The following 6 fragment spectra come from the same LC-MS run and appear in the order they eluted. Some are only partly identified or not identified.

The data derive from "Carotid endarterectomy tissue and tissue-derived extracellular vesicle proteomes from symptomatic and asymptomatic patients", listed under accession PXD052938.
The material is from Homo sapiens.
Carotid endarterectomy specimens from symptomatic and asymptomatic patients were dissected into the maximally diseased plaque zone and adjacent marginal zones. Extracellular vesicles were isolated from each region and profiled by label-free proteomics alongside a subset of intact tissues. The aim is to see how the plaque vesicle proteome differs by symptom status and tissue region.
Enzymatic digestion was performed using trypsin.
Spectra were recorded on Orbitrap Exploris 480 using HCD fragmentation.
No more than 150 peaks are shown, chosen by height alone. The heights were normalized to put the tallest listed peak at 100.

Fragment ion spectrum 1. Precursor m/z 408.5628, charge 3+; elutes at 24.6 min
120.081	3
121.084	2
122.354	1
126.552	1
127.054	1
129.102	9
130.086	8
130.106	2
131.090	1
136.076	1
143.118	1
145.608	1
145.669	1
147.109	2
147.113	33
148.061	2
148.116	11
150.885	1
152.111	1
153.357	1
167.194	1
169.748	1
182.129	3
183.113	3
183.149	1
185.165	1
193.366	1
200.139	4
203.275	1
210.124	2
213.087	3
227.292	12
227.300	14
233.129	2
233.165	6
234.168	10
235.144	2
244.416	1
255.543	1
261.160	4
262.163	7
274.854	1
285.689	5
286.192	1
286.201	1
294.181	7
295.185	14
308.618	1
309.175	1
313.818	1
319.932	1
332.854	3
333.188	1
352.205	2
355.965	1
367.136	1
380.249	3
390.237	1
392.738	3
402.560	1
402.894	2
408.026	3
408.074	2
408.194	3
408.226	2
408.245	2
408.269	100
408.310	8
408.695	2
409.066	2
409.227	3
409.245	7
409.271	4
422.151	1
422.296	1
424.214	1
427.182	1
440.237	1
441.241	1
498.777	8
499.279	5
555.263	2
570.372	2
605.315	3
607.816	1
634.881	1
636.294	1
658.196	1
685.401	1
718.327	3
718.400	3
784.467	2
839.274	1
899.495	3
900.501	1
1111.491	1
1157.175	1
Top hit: QVPDVDIRGPK
Conf.: confident, 99%
Could also be: -
Mods: none
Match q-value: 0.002
Order taken from the database: Q1-V2, I7-P10
Assignments:
129.102	y1-18
130.086	y1-17
130.106	y1-18 13C
131.090	y1-17 13C
147.113	y1
200.139	a2
210.124	b2-18
285.689	y5^2
286.192	y5^2 13C
332.854	y9^3
333.188	y9^3 13C
392.738	y7^2
402.560	p-18^3
402.894	p-18^3 13C
427.182	int PDVD
498.777	y9^2
499.279	y9^2 13C
570.372	y5
636.294	b6-18
685.401	y6
784.467	y7
899.495	y8
900.501	y8 13C

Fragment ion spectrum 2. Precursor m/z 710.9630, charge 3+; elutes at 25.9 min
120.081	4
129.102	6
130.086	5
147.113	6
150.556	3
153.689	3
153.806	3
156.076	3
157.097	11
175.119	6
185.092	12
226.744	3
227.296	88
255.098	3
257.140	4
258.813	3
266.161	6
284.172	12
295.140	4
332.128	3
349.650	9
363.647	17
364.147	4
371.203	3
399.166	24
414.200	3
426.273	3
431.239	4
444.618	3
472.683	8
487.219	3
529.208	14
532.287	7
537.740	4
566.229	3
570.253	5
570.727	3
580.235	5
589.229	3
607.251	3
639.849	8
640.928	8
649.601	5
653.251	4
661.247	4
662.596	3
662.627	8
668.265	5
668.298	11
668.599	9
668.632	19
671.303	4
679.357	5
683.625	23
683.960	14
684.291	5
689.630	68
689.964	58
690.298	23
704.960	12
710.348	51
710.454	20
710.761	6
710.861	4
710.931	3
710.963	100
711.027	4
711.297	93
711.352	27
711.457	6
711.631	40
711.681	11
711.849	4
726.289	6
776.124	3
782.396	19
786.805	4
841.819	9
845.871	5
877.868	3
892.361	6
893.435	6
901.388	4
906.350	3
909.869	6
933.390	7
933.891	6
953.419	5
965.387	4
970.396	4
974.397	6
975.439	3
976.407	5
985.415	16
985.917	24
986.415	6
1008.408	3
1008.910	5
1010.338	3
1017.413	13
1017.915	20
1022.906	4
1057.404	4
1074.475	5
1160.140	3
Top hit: PSQM[+15.9949]EHAMETM[+31.9898]MFTFHK
Conf.: likely, 80%
Could also be: PSQM[+15.9949]EHAMETMM[+31.9898]FTFHK [unlikely, 10%]
Assignments (top candidate):
120.081	imm F
129.102	y1-18
130.086	y1-17
147.113	y1
157.097	a2
185.092	b2
266.161	y2-18
284.172	y2
295.140	b3-18
332.128	int AME
363.647	b6^2
364.147	b6^2 13C
399.166	b7^2
431.239	y3
487.219	y7^2
529.208	b9^2
532.287	y4
537.740	y8^2
570.727	b10-18^2
589.229	b5
649.601	y15^3
661.247	b11^2
679.357	y5
689.630	p-64^3
689.964	p-64^3 13C
690.298	p-64^3 13C2
704.960	p-18^3
710.963	p^3
711.297	p^3 13C
711.631	p^3 13C2
726.289	b6
841.819	b14-18^2
877.868	y14-64^2
909.869	y14^2
965.387	y15-17^2
985.415	y16-64^2
985.917	y16-64^2 13C
986.415	y16-64^2 13C2
1008.408	y16-18^2
1008.910	y16-17^2
1017.413	y16^2
1017.915	y16^2 13C
1057.404	b9
1074.475	y8

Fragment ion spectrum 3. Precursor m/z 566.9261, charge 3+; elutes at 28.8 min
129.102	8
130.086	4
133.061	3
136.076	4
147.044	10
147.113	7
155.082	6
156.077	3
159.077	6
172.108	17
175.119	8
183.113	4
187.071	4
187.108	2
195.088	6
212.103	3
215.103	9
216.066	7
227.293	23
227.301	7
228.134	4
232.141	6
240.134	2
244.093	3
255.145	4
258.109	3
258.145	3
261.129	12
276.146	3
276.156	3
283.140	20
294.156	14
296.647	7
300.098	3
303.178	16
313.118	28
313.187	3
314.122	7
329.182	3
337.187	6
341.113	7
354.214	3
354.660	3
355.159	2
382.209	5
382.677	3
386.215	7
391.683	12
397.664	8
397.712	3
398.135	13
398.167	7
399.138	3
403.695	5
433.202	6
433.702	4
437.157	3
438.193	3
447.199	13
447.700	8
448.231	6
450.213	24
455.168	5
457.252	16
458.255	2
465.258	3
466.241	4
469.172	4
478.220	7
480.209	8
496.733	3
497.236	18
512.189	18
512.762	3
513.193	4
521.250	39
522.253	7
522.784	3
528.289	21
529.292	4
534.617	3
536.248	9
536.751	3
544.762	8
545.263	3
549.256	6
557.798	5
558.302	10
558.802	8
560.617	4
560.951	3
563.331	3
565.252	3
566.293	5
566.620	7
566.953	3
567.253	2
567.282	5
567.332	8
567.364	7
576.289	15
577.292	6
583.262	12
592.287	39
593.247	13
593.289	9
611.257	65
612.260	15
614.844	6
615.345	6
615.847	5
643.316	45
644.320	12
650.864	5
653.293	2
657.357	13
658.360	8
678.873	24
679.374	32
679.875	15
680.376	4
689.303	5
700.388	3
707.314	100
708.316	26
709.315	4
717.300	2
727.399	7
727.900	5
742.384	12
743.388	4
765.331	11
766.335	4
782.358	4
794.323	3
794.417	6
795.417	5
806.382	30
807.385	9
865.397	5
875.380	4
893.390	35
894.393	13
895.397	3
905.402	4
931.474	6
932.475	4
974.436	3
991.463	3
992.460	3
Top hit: DW[+15.9949]HGVPGQVDAAM[+15.9949]AGR
Conf.: likely, 70%
Could also be: -
Assignments:
155.082	int PG
159.077	int DA-28
175.119	y1
187.071	int DA
187.108	int VD-28
195.088	int HG
215.103	int VD
228.134	int QV
232.141	y2
258.109	int DAA
261.129	y5^2
283.140	int PGQ
294.156	int HGV
296.647	y6^2
300.098	b2-18
303.178	y3
354.660	b6^2
355.159	b6^2 13C
382.209	int VPGQ
386.215	y4-64
403.695	y8^2
437.157	b3-18
438.193	b8-18^2
447.199	b8^2
447.700	b8^2 13C
450.213	y4
455.168	b3
457.252	y5-64
458.255	y5-64 13C
496.733	b9^2
497.236	int PGQVD
512.189	b4
512.762	y11-64^2
513.193	b4 13C
521.250	y5
522.253	y5 13C
528.289	y6-64
529.292	y6-64 13C
536.248	y11-17^2
536.751	y11-17^2 13C
544.762	y11^2
545.263	y11^2 13C
583.262	a5
592.287	y6
593.247	b5-18
593.289	y6 13C
611.257	b5
612.260	b5 13C
643.316	y7-64
644.320	y7-64 13C
689.303	y7-18
707.314	y7
708.316	y7 13C
709.315	y7 13C2
742.384	y8-64
743.388	y8-64 13C
765.331	b7
766.335	b7 13C
806.382	y8
807.385	y8 13C
865.397	a8
875.380	b8-18
893.390	b8
894.393	b8 13C
895.397	b8 13C2
991.463	y10
992.460	b9

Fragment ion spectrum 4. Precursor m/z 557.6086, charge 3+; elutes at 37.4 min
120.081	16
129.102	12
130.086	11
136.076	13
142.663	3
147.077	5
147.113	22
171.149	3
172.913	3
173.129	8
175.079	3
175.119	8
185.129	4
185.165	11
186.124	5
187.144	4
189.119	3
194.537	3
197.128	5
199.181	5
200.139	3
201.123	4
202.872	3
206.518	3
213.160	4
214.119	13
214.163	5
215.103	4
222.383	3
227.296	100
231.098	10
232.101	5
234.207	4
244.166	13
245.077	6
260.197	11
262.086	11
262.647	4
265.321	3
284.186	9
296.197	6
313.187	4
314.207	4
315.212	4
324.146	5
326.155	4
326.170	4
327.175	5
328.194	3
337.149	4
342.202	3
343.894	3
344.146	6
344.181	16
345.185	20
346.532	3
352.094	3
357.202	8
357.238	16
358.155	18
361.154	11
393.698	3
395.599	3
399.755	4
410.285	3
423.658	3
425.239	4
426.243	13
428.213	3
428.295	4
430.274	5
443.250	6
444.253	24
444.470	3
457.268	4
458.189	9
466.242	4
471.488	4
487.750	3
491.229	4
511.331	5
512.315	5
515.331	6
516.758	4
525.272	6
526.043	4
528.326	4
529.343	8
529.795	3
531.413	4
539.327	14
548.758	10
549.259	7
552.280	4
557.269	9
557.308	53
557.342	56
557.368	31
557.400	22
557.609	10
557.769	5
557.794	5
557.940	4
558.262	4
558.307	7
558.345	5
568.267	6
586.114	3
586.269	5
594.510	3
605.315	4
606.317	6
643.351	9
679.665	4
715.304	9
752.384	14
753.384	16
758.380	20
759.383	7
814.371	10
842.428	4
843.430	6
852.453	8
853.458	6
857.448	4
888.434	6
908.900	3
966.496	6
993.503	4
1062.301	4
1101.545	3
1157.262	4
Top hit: HWPFM[+15.9949]VVN[+0.9840]DAGRPK
Conf.: confident, 99%
Could also be: -
Mods: oxidation on M5 and deamidation on N8
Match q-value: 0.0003
Order taken from the database: H1-W2, P3-F4, A10-R12
Assignments:
120.081	imm F
129.102	y1-18
130.086	y1-17
147.113	y1
244.166	y2
324.146	b2
358.155	b5^2
528.326	y5
552.280	y10^2
557.609	p^3
557.940	p^3 13C
568.267	b4
643.351	y6
715.304	b5
758.380	y7
759.383	y7 13C
814.371	b6
857.448	y8

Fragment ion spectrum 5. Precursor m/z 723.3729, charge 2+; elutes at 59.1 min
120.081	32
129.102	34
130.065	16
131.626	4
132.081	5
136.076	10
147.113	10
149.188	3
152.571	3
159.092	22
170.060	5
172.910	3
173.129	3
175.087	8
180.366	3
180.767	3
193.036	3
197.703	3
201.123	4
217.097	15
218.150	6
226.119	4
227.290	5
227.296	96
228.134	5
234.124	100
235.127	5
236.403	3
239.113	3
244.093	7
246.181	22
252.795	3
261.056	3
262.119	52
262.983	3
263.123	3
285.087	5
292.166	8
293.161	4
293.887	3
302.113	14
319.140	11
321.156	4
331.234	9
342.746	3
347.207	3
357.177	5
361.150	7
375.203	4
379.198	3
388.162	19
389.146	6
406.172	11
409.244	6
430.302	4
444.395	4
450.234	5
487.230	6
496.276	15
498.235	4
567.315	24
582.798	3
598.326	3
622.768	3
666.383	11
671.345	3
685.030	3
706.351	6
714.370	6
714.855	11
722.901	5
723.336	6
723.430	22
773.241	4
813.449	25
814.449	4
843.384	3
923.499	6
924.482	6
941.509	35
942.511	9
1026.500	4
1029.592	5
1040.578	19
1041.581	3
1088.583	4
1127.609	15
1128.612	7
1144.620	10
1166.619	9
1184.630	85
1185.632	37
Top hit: NFGSVQFVASYKV
Conf.: confident, 99%
Could also be: -
Mods: none
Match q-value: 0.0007
Order taken from the database: N1-F2, K12-V13
Assignments:
120.081	imm F
136.076	imm Y
228.134	int VQ
234.124	a2
235.127	a2 13C
246.181	y2
262.119	b2
263.123	b2 13C
292.166	int YK
302.113	b3-17
319.140	b3
375.203	int VQF
379.198	int SYK
388.162	b4-18
389.146	b4-17
406.172	b4
409.244	y3
450.234	int ASYK
487.230	b5-18
496.276	y4
567.315	y5
666.383	y6
714.370	p-18^2
714.855	p-17^2
813.449	y7
814.449	y7 13C
923.499	y8-18
924.482	y8-17
941.509	y8
942.511	y8 13C
1040.578	y9
1041.581	y9 13C
1127.609	y10
1128.612	y10 13C
1166.619	y11-18
1184.630	y11
1185.632	y11 13C

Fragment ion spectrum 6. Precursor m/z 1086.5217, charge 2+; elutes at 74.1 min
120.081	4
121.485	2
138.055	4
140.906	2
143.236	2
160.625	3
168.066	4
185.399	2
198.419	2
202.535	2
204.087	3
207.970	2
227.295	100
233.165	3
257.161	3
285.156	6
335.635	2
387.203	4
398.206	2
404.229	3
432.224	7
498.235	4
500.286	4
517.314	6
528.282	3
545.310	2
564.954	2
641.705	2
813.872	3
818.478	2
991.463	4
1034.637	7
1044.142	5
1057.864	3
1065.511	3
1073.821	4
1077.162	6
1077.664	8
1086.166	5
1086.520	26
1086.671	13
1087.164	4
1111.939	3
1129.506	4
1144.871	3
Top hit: IFNGIPDWVYEEEM[+15.9949]LATK as its M+1 isotope
Conf.: possible, 60%
Could also be: -
Assignments:
120.081	imm F
233.165	a2
404.229	a4
432.224	b4
517.314	a5
528.282	b5-17
545.310	b5
813.872	y13^2
1065.511	y9-64
1129.506	y9